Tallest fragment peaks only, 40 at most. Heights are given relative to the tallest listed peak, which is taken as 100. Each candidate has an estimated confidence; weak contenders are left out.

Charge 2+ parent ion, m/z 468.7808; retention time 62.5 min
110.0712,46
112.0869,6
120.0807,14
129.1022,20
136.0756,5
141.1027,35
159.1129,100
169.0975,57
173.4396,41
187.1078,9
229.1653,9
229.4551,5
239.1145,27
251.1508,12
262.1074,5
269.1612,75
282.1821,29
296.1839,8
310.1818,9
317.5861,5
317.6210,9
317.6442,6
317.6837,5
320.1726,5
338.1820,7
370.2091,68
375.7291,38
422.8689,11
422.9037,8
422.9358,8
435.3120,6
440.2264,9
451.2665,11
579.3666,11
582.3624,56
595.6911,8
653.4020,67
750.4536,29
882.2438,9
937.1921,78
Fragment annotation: y2 269.1612 | y3 370.2091 | y5 582.3624 | y6 653.4020 | y7 750.4536 | y7^2 375.7291 | b2 187.1078 | y2-H2O 251.1508 | y4-H2O 451.2665 | b2-H2O 169.0975 | a2 159.1129 | int(TH) 239.1145 | int(PAL) 282.1821 | int(VTH-H2O) 320.1726 | int(VTH) 338.1820 | immonium H 110.0712
Match: SVPALVTHL (high, 99%)
PTMs: none
Formula: C43H73N11O12
Calculated monoisotopic mass: 935.5440 Da
Error: +3.2 ppm
Share of listed intensity explained: 66%
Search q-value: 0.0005
Source protein: Ubiquitin-protein ligase E3B (UBE3B, Q7Z3V4)
Species: Homo sapiens

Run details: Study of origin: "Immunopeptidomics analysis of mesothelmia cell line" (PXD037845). Sampled organism(s): Homo sapiens. No protease was used to prepare these peptides. Recorded on Orbitrap Fusion.